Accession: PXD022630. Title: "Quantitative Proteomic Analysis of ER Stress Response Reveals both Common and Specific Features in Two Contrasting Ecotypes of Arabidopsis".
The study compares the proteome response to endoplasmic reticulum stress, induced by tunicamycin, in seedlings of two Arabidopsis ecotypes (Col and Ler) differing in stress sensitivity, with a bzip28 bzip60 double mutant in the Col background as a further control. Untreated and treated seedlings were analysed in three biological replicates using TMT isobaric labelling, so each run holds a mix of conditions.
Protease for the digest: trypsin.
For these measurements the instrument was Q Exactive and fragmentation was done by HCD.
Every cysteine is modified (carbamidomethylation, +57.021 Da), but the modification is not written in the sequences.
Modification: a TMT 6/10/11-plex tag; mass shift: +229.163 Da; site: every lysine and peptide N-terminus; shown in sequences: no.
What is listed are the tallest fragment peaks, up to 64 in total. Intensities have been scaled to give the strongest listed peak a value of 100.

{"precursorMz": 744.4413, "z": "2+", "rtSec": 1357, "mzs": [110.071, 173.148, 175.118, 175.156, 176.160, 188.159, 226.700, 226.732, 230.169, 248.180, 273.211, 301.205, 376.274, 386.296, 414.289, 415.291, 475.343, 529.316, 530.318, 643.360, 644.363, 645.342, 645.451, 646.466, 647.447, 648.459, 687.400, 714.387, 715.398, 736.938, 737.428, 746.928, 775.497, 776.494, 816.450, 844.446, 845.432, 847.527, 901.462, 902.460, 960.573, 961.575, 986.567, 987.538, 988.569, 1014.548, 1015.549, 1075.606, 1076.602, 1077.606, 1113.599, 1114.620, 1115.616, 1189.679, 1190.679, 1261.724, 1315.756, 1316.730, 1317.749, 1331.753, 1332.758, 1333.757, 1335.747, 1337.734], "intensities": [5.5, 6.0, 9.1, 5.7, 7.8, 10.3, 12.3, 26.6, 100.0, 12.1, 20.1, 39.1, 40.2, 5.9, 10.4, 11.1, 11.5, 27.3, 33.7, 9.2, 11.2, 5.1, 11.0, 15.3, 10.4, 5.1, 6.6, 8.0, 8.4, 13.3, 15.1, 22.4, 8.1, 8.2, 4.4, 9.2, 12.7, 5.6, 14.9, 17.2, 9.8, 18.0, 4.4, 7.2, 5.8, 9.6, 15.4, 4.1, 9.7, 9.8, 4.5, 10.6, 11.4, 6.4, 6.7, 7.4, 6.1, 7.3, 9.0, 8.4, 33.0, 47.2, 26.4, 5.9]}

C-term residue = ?
Lysine, symbol K.

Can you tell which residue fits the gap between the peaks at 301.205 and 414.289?
They sit 113.084 apart, and that matches leucine or isoleucine (L/I) (residue mass 113.084).

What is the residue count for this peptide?
Length: 10 residues.

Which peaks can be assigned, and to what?
y1 +K 376.274, y2 +V 475.343, y4 +GL 645.451, b1 +A 301.205, b2 +I 414.289, b3 +D 529.316, b4 +N 643.360, b5 +A 714.387, a1 273.211, a2 386.296, intact tag 230.169

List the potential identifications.
AIDNAEGLVK
Assignment confidence: 0.99
Other candidates: none

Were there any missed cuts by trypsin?
Zero.

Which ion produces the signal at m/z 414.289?
The m/z 414.289 peak is b2, meaning the first 2 residues (AI), charge 1+.